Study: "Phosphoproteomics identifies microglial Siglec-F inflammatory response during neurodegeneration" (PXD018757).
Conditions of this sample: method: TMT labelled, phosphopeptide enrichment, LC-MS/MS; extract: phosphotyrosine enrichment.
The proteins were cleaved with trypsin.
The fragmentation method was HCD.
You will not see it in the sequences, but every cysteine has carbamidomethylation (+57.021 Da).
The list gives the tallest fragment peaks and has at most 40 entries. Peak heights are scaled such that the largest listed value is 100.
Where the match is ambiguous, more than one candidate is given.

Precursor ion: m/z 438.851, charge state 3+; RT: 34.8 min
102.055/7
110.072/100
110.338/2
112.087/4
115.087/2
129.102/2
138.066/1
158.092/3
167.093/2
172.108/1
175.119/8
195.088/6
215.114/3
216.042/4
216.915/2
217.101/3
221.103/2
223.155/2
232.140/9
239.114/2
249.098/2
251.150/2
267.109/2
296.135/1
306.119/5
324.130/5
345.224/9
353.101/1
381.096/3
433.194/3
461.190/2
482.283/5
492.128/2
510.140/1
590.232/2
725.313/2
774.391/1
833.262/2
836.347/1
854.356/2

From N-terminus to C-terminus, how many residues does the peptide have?
10 residues.

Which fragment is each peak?
175.119 -> y_1, 232.140 -> y_2, 345.224 -> y_3, 482.283 -> y_4, 725.313 -> y_5, 854.356 -> y_6, 195.088 -> b_2, 324.130 -> b_3, 461.190 -> b_4, 590.232 -> b_5, 833.262 -> b_6, 158.092 -> y_1-NH3, 215.114 -> y_2-NH3, 836.347 -> y_6-H2O, 306.119 -> b_3-H2O, 167.093 -> a_2, 296.135 -> a_3, 433.194 -> a_4, 223.155 -> int. HL-CO, 239.114 -> int. EH-CO, 249.098 -> int. EH-H2O, 251.150 -> int. HL, 267.109 -> int. EH, 353.101 -> int. Y(ph)H-CO, 381.096 -> int. Y(ph)H, 492.128 -> int. HEY(ph)-H2O, 510.140 -> int. HEY(ph), 102.055 -> immonium E, 110.072 -> immonium H, 112.087 -> immonium R-NH3, 216.042 -> immonium Y(ph)

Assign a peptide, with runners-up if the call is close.
HGEHEY(ph)HLGR - firm

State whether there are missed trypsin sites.
It has none.